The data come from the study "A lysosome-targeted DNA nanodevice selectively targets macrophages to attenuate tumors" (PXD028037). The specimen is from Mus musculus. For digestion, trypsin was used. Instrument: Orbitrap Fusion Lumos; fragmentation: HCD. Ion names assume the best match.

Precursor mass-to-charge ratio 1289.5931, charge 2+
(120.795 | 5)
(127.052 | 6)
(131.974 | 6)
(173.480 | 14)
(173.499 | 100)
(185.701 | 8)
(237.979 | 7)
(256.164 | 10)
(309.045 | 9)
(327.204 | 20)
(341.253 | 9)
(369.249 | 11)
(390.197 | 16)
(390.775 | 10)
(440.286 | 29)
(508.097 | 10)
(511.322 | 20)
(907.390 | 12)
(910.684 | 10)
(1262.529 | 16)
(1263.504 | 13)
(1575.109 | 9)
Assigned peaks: 390.197 [y(3) +NEK]; 907.390 [y(7)]; 1262.529 [y(10) +PEE]; 256.164 [b(3) +LAA]; 369.249 [b(4) +L]; 440.286 [b(5) +A]; 341.253 [a(4)]; 327.204 [AALA internal]
Peptide: LAALALASSENSSTPEEC[Carbamidomethyl]EEVNEK - probable, 90%
PTMs: carbamidomethylation on C18
Formula: C105H172N28O45S
Error: -1.4 ppm
Intensity explained: 35%
Bonds covered: 6 of 23
Protein match: Nucleolar protein 56 (Nop56, Q9D6Z1)
Taxon: Mus musculus
Order not shown by the fragments: L1-A3, L6-T14, P15-E17, C18-V21, N22-K24